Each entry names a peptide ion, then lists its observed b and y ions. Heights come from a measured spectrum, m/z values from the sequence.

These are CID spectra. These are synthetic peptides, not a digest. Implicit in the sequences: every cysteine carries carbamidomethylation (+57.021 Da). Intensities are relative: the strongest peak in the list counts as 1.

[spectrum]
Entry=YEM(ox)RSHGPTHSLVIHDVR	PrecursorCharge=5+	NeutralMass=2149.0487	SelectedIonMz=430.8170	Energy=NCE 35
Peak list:
    175.119 0.12 y1
    176.096 0.02 y4^3+
    195.111 0.02 y3^2+
    246.813 0.02 y6^3+
    263.640 0.31 y4^2+
    274.118 0.97 b6^3+
    274.187 0.97 y2
    284.508 0.03 y7^3+
    293.113 0.32 b2
    293.126 0.32 b7^3+
    298.628 0.04 b4^2+
    313.519 0.07 y8^3+
    320.182 0.20 y5^2+
    342.145 0.06 b5^2+
    359.159 0.24 b9^3+
    359.205 0.24 y9^3+
    369.716 0.36 y6^2+
    389.214 0.75 y3
    392.888 0.14 y10^3+
    404.845 0.57 b10^3+
    426.259 0.01 y7^2+
    433.856 0.03 b11^3+
    439.185 0.12 b7^2+
    440.149 0.09 b3
    469.775 1.00 y8^2+
    471.551 0.12 b12^3+
    487.711 0.03 b8^2+
    489.932 0.22 y13^3+
    504.574 0.25 b13^3+
    518.943 0.04 y14^3+
    526.273 0.36 y4
    538.235 0.32 b9^2+
    538.304 0.32 y9^2+
    542.268 0.08 b14^3+
    570.976 0.05 y15^3+
    587.955 0.07 b15^3+
    588.828 0.12 y10^2+
    596.250 0.04 b4
    606.764 0.10 b10^2+
    626.297 0.03 b16^3+
    637.354 0.03 y11^2+
    639.357 0.21 y5
    650.280 0.06 b11^2+
    659.320 0.03 b17^3+
    665.865 0.14 y12^2+
    683.282 0.03 b5
    706.822 0.07 b12^2+
    734.394 0.01 y13^2+
    738.426 0.08 y6
    756.357 0.21 b13^2+
    812.899 0.02 b14^2+
    820.341 0.01 b6
    851.510 0.01 y7
    877.362 0.01 b7
    881.428 0.01 b15^2+
    938.542 0.01 y8

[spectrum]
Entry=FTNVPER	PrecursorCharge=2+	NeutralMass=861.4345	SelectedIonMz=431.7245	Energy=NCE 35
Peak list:
    175.119 0.02 y1
    249.123 0.36 b2
    304.162 0.01 y2
    307.666 0.02 y5^2+
    358.190 0.03 y6^2+
    363.166 0.15 b3
    401.214 1.00 y3
    462.235 0.47 b4
    500.283 0.17 y4
    559.287 0.01 b5
    614.326 0.95 y5
    688.330 0.01 b6
    715.373 0.07 y6

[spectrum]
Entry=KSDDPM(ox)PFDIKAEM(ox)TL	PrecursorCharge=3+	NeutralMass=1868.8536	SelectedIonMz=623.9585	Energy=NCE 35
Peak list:
    216.134 0.01 b2
    223.598 0.01 b4^2+
    233.150 0.07 y2
    272.124 0.01 b5^2+
    331.161 0.03 b3
    345.642 0.10 b6^2+
    380.185 0.06 y3
    394.168 0.05 b7^2+
    411.225 0.02 y7^2+
    446.188 0.30 b4
    467.702 0.17 b8^2+
    468.739 0.08 y8^2+
    509.228 0.06 y4
    525.216 0.19 b9^2+
    542.273 0.02 y9^2+
    543.241 0.11 b5
    580.265 0.39 y5
    581.758 0.62 b10^2+
    590.800 0.29 y10^2+
    645.805 0.10 b11^2+
    664.317 0.01 y11^2+
    681.324 0.11 b12^2+
    690.276 0.58 b6
    708.360 0.08 y6
    712.844 0.11 y12^2+
    745.845 0.13 b13^2+
    770.357 0.01 y13^2+
    787.329 0.08 b7
    819.363 0.61 b14^2+
    821.444 0.09 y7
    869.887 1.00 b15^2+
    871.387 0.08 y15^2+
    934.398 0.03 b8
    936.471 0.13 y8
    1049.424 0.08 b9
    1083.539 0.01 y9
    1162.509 0.12 b10
    1180.592 0.02 y10

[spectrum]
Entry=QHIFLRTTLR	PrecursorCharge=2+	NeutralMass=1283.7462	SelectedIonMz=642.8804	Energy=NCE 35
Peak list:
    266.125 0.13 b2
    288.203 0.11 y2
    320.184 0.01 b5^2+
    379.209 0.22 b3
    380.245 0.07 y6^2+
    389.251 0.13 y3
    398.235 0.10 b6^2+
    448.759 0.02 b7^2+
    453.780 0.18 y7^2+
    490.298 0.41 y4
    499.283 0.09 b8^2+
    510.322 0.30 y8^2+
    526.277 0.22 b4
    555.825 0.21 b9^2+
    578.851 0.61 y9^2+
    646.399 0.01 y5
    795.462 0.16 b6
    896.510 0.07 b7
    906.552 0.23 y7
    997.558 0.06 b8
    1019.636 0.31 y8
    1110.642 1.00 b9
    1156.695 0.07 y9

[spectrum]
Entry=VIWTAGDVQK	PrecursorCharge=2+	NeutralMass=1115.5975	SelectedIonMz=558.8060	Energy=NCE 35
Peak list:
    213.160 0.20 b2
    275.171 0.02 y2
    374.240 0.03 y3
    399.239 0.09 b3
    452.730 0.69 y8^2+
    489.267 0.05 y4
    500.287 0.17 b4
    509.272 0.02 y9^2+
    546.288 0.50 y5
    571.324 0.13 b5
    617.325 0.26 y6
    628.345 0.04 b6
    718.373 0.30 y7
    743.372 0.02 b7
    842.441 0.03 b8
    904.452 1.00 y8
    970.499 0.09 b9
    1017.536 0.01 y9

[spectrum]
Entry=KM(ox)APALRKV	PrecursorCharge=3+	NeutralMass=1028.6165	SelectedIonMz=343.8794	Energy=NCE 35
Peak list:
    118.086 0.04 y1
    123.594 0.01 y2^2+
    174.091 0.01 b3^2+
    222.617 0.06 b4^2+
    246.181 0.03 y2
    258.136 0.05 b5^2+
    258.187 0.05 y4^2+
    276.138 0.01 b2
    293.705 0.01 y5^2+
    314.678 0.01 b6^2+
    342.232 0.01 y6^2+
    347.175 0.03 b3
    377.750 0.21 y7^2+
    392.729 0.07 b7^2+
    402.282 0.19 y3
    444.228 0.01 b4
    451.268 0.82 y8^2+
    456.776 1.00 b8^2+
    515.265 0.21 b5
    515.366 0.21 y4
    586.404 0.04 y5
    628.349 0.01 b6
    683.456 0.09 y6
    784.450 0.01 b7

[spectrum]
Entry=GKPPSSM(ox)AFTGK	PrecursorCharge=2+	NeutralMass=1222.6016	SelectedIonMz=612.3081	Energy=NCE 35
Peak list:
    186.124 0.01 b2
    204.134 0.01 y2
    277.650 0.01 b6^2+
    283.176 0.01 b3
    305.182 0.01 y3
    351.168 0.01 b7^2+
    380.229 0.01 b4
    422.697 0.01 y8^2+
    452.250 0.01 y4
    460.221 0.01 b9^2+
    467.261 0.01 b5
    471.223 0.01 y9^2+
    510.745 0.01 b10^2+
    519.750 1.00 y10^2+
    523.287 0.01 y5
    554.293 0.01 b6
    583.797 0.01 y11^2+
    670.323 0.01 y6
    701.329 0.01 b7
    757.355 0.01 y7
    772.366 0.01 b8
    844.387 0.01 y8
    919.434 0.01 b9
    941.440 0.03 y9
    1020.482 0.01 b10
    1038.492 0.09 y10
    1077.503 0.01 b11

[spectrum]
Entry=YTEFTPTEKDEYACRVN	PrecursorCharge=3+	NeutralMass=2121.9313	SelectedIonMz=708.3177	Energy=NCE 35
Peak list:
    232.129 0.01 y2
    265.118 0.07 b2
    274.634 0.01 y4^2+
    310.153 0.01 y5^2+
    388.230 0.02 y3
    391.684 0.02 y6^2+
    394.161 0.03 b3
    456.206 0.01 y7^2+
    541.229 0.05 b4
    548.261 0.13 y4
    549.261 0.04 b9^2+
    577.767 0.06 y9^2+
    606.775 0.05 b10^2+
    619.298 0.14 y5
    642.277 0.13 b5
    642.288 0.13 y10^2+
    671.296 0.10 b11^2+
    692.812 0.06 y11^2+
    739.330 0.02 b6
    741.338 0.67 y12^2+
    752.828 0.07 b12^2+
    782.361 0.11 y6
    788.346 0.05 b13^2+
    791.862 0.41 y13^2+
    840.377 0.01 b7
    865.396 0.52 y14^2+
    868.361 0.02 b14^2+
    911.404 0.03 y7
    929.917 1.00 y15^2+
    946.412 0.06 b15^2+
    969.420 0.01 b8
    980.441 0.15 y16^2+
    995.946 0.20 b16^2+
    1026.431 0.02 y8
    1097.515 0.01 b9
    1154.526 0.01 y9
    1212.542 0.01 b10
    1283.568 0.01 y10
    1341.584 0.02 b11
    1481.669 0.01 y12
    1504.648 0.01 b12
    1575.685 0.01 b13

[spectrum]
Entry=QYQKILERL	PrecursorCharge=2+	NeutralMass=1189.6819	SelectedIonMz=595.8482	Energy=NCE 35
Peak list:
    288.203 0.12 y2
    292.129 0.04 b2
    322.211 0.01 y5^2+
    331.187 0.01 b5^2+
    386.258 0.02 y6^2+
    417.246 0.14 y3
    420.188 0.05 b3
    450.287 0.04 y7^2+
    452.250 0.01 b7^2+
    530.301 1.00 b8^2+
    530.330 1.00 y4
    548.283 0.02 b4
    643.414 0.38 y5
    661.367 0.02 b5
    771.509 0.18 y6
    774.451 0.04 b6
    899.567 0.18 y7
    903.493 0.03 b7
    1059.595 0.01 b8
    1062.631 0.01 y8

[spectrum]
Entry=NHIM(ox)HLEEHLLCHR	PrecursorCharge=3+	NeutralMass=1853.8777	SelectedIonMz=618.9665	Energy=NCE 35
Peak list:
    175.119 0.02 y1
    183.100 0.01 b3^2+
    252.109 0.24 b2
    293.150 0.01 y4^2+
    312.178 0.15 y2
    325.147 0.05 b5^2+
    349.692 0.04 y5^2+
    365.193 0.13 b3
    418.221 0.31 y6^2+
    446.211 0.10 b7^2+
    472.209 0.55 y3
    482.743 0.22 y7^2+
    510.732 0.12 b8^2+
    512.229 0.13 b4
    547.264 0.56 y8^2+
    579.261 0.52 b9^2+
    585.293 0.62 y4
    603.806 0.41 y9^2+
    635.803 0.25 b10^2+
    649.287 0.06 b5
    672.336 0.26 y10^2+
    692.346 0.12 b11^2+
    698.377 0.41 y5
    745.853 0.63 y11^2+
    762.372 0.10 b6
    772.361 0.07 b12^2+
    802.395 1.00 y12^2+
    835.436 0.33 y6
    840.890 0.19 b13^2+
    891.414 0.20 b7
    964.478 0.08 y7
    1020.457 0.13 b8
    1093.521 0.04 y8
    1157.516 0.01 b9
    1206.605 0.01 y9
    1270.600 0.01 b10
    1383.684 0.01 b11

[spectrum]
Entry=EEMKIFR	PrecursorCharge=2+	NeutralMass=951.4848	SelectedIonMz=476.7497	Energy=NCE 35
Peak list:
    175.119 0.42 y1
    259.092 0.26 b2
    282.187 0.03 y4^2+
    316.160 0.05 b5^2+
    322.187 0.79 y2
    347.707 0.67 y5^2+
    389.694 0.14 b6^2+
    390.133 0.31 b3
    412.228 0.64 y6^2+
    435.271 1.00 y3
    518.228 0.21 b4
    563.366 0.46 y4
    631.312 0.10 b5
    694.407 0.85 y5
    778.380 0.20 b6
    823.449 0.21 y6